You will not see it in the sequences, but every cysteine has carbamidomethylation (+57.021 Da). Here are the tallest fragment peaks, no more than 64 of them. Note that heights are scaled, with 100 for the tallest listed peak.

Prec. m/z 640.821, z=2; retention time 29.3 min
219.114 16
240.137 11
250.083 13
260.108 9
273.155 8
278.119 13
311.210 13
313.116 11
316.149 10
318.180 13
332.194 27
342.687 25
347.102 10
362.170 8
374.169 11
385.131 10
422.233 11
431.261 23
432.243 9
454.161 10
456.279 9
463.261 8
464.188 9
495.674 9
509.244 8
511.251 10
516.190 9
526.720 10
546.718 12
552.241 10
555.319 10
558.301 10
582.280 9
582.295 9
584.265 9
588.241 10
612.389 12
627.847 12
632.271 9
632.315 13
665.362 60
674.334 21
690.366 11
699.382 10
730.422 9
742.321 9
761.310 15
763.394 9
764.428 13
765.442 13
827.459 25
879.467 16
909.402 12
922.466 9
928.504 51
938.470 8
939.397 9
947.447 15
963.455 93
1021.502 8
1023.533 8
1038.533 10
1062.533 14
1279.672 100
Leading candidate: FAVSDACVVQGK
Probability correct: 90%
Modifications: only the fixed ones
Chemical formula: C55H89N15O18S
Explained intensity: 22%
Precursor neutral mass: 1279.627 Da
Residues whose order the peaks leave open: F1-A2, S4-A6, C7-V8, Q10-K12
Peak annotations: b2 = 219.11, b3 = 318.18, y3 = 332.19, internal DAC = 347.10, y4 = 431.26, p-NH3 2+ = 632.32, y6 = 690.37, y9 = 963.46, y10 = 1062.53

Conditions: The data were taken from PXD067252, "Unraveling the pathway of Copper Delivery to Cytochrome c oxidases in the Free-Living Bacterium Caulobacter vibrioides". The sample comes from Caulobacter vibrioides NA1000. The protein sample was treated with trypsin for digestion. Spectra were acquired on timsTOF Pro.